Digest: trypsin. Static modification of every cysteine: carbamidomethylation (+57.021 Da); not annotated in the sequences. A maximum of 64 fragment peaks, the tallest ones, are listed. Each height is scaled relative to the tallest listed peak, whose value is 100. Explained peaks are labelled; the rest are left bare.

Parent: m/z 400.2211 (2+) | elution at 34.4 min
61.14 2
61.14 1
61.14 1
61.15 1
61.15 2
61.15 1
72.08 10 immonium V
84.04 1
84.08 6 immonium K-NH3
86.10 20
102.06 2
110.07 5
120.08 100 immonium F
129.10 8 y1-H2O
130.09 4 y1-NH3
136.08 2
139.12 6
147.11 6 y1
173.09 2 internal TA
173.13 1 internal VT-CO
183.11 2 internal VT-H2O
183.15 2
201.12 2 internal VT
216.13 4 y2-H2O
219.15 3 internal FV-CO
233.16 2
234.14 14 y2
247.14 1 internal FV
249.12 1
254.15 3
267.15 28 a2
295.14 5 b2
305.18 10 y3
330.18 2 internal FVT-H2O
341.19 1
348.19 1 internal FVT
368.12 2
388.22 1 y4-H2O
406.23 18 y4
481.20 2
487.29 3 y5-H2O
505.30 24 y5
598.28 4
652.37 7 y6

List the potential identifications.
FFVTASK, 0.99

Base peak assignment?
You are looking at immonium F at m/z 120.08, which corresponds to the immonium ion of phenylalanine.